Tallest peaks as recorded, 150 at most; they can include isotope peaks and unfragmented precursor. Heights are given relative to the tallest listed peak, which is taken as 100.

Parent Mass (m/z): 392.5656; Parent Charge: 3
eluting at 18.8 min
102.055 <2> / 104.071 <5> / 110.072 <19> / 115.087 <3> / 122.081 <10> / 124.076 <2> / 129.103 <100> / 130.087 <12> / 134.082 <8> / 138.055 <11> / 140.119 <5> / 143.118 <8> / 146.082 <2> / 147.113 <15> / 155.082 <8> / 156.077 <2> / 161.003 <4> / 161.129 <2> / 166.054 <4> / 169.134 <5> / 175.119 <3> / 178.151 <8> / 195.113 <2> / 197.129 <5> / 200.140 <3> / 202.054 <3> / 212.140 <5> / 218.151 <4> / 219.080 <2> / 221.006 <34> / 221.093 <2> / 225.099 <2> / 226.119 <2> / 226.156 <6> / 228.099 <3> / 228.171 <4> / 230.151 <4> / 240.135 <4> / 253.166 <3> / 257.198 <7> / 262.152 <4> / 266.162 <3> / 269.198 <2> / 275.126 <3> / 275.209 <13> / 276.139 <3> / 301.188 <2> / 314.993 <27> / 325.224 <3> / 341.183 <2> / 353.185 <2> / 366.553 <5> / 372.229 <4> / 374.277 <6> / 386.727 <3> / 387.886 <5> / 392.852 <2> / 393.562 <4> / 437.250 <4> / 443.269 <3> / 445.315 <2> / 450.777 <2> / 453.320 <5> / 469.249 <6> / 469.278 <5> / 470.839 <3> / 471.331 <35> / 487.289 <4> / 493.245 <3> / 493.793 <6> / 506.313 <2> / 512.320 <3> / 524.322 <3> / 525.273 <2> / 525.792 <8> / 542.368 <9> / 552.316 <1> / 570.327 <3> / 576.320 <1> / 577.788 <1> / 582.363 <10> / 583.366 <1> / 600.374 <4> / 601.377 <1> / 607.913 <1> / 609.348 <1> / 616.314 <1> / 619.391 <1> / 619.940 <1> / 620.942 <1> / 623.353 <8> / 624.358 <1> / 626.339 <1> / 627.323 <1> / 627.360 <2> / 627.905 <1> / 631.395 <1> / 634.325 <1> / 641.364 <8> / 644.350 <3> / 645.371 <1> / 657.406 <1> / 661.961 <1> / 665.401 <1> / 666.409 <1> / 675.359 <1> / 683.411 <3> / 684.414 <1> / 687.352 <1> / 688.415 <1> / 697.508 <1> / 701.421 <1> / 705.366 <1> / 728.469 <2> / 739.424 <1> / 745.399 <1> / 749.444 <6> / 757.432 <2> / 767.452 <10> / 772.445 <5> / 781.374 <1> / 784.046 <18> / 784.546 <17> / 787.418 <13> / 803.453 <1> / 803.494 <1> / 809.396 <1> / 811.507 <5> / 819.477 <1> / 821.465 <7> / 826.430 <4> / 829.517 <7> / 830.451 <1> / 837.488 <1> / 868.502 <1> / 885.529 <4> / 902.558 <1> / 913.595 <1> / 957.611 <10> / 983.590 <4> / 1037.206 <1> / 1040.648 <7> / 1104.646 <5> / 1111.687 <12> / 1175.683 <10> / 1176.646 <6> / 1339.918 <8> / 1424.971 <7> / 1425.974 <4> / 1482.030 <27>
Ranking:
* AM(ox)KTKEPVKK - 99%
Modified residues: oxidation on M2
Chemical formula: C51H94N14O15S
Monoisotopic mass: 1174.6744 Da
Error: +0.5 ppm
Intensity explained: 35%
Bond coverage: 9 of 9
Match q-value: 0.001
Taxon: Homo sapiens
Precursor neutral mass: 1174.675 Da
Order not fixed by the main ion series: none
Peak annotations: imm(E) = 102.055, y1-H2O = 129.103, y1-NH3 = 130.087, y1 = 147.113, b2-CH4SO = 155.082, b2 = 219.080, y2-H2O = 257.198, y2 = 275.209, b6++ = 353.185, y3 = 374.277, y4-H2O = 453.320, y4 = 471.331, b5-CH4SO = 512.320, b5 = 576.320, y5-H2O = 582.363, y5-H2O isotope = 583.366, y5 = 600.374, y5 isotope = 601.377, b6-CH4SO = 641.364, b6-H2O = 687.352, b6 = 705.366, y6 = 728.469, y7-H2O = 811.507, y7 = 829.517, b8-CH4SO = 837.488, y8 = 957.611, y9-CH4SO = 1040.648, y9 = 1104.646, precursor = 1175.683

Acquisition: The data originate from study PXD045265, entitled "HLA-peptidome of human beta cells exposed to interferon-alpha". The sample was prepared from Homo sapiens. Conditions of this sample: strain: ECN90 beta-cell line; material: pancreatic beta cells; treatment: interferon-alpha; fraction: odd HPLC fractions pool. These are peptides measured without any protease digest. The mass spectrometer used for acquisition was Q Exactive HF.